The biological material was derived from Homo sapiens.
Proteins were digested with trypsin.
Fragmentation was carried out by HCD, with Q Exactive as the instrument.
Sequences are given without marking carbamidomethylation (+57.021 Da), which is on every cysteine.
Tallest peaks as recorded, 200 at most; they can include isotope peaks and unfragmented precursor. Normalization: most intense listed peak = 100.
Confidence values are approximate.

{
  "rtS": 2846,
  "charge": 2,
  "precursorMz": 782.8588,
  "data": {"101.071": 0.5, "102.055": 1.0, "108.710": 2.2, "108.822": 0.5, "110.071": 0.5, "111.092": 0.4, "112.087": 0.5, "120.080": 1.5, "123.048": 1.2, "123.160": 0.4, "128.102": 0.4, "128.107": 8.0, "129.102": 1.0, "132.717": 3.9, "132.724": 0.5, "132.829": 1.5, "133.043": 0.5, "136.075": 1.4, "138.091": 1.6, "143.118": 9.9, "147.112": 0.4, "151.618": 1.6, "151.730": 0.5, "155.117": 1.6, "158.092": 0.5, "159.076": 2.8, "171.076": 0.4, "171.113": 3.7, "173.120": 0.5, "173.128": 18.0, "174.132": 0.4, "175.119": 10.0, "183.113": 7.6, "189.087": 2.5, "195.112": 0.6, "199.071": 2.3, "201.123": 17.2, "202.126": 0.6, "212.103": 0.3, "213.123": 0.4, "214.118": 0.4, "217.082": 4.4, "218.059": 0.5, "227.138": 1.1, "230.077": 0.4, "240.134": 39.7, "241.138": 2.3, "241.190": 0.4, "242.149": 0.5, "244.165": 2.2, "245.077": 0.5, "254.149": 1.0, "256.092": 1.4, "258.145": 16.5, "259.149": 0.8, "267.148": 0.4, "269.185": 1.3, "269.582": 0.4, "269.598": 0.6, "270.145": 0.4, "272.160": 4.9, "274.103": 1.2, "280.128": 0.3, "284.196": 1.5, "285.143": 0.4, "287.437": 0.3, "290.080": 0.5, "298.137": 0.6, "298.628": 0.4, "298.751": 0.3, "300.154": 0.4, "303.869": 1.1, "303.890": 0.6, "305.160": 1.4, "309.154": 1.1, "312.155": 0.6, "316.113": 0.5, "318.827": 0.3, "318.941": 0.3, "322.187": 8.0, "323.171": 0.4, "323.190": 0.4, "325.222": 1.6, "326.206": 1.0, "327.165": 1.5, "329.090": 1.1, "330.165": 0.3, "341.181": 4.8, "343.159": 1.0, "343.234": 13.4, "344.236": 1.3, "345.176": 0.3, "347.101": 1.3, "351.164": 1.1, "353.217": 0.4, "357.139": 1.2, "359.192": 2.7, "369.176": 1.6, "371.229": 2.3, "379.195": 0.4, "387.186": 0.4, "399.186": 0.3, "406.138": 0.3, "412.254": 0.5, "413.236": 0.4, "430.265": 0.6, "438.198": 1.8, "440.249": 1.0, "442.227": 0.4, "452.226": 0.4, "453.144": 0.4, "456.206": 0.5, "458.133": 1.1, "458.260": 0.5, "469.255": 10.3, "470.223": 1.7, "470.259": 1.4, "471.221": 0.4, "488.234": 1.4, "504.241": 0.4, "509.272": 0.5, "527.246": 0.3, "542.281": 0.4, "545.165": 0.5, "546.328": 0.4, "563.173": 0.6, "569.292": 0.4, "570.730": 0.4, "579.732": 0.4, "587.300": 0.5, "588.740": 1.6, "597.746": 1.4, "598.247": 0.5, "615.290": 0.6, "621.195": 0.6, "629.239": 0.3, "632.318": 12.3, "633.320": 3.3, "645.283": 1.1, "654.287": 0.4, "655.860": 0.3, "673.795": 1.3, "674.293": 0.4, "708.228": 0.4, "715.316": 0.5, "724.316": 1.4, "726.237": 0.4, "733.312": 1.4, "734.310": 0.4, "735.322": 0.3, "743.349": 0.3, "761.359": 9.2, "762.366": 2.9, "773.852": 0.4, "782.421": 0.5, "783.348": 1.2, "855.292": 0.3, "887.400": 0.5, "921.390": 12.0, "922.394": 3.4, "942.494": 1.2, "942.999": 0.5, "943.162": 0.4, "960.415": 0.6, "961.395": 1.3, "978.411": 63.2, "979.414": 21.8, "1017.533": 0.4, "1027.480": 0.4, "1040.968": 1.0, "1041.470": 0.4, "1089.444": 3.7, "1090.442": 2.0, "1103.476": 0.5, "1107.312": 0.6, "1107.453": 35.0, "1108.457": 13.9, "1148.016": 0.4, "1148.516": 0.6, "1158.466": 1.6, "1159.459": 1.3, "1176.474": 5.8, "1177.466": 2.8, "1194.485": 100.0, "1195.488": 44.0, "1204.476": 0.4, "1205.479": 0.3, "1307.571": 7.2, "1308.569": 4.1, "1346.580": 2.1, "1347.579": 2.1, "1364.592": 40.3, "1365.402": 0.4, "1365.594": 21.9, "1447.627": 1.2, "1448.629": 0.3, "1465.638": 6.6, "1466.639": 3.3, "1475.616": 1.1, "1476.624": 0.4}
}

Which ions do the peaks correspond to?
y1+	175.12
y2+	322.19
y3+	469.26
y4+	632.32
y5+	761.36
y6+	921.39
y7+	978.41
y8+	1107.45
y9+	1194.49
y9++	597.75
y10+	1307.57
y10++	654.29
y11+	1364.59
y12+	1465.64
b2+	201.12
b3+	258.15
b4+	371.23
b5+	458.26
b6+	587.30
y1-NH3+	158.09
y2-NH3+	305.16
y3-NH3+	452.23
y4-NH3+	615.29
y5-H2O+	743.35
y8-H2O+	1089.44
y9-H2O+	1176.47
y9-H2O++	588.74
y10-H2O++	645.28
y11-H2O+	1346.58
y11-H2O++	673.80
y12-H2O+	1447.63
y12-H2O++	724.32
b2-H2O+	183.11
b3-H2O+	240.13
b4-H2O+	353.22
b5-H2O+	440.25
b6-H2O+	569.29
a2+	173.13
a4+	343.23
a5+	430.27
precursor-H2O++	773.85
internal-GL-CO	143.12
internal-TG	159.08
internal-GL	171.11
internal-SE-CO	189.09
internal-SE-H2O	199.07
internal-SE	217.08
internal-GC	218.06
internal-TGL-H2O	254.15
internal-SEG-H2O	256.09
internal-TGL	272.16
internal-SEG	274.10
internal-CE	290.08
internal-LSE-H2O	312.16
internal-EGC-H2O	329.09
internal-LSE	330.17
internal-EGC	347.10
internal-TGLS	359.19
internal-GLSE	387.19
internal-CEY	453.14
imm. E	102.06
imm. R-NH3	112.09
imm. F	120.08
imm. C(cam)	133.04
imm. Y	136.08
a2+ 13C	174.13
b2+ 13C	202.13
b3-H2O+ 13C	241.14
b3+ 13C	259.15
y2+ 13C	323.19
a4+ 13C	344.24
y3+ 13C	470.26
y9++ 13C	598.25
y4+ 13C	633.32
y11-H2O++ 13C	674.29
y5+ 13C	762.37
y6+ 13C	922.39
y7+ 13C	979.41
y8-H2O+ 13C	1090.44
y8+ 13C	1108.46
y9+ 13C	1195.49
y10+ 13C	1308.57
y11-H2O+ 13C	1347.58
y11+ 13C	1365.59
y12-H2O+ 13C	1448.63
y12+ 13C	1466.64

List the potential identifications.
VTGLSEGCEYFFR (99%)
Probably co-isolated: NDLQLQVQAEQDNLNDAEER [z=3] - b2+ 230.08, b3+ 343.16, b4+ 471.22, y4+ 504.24, y6+ 733.31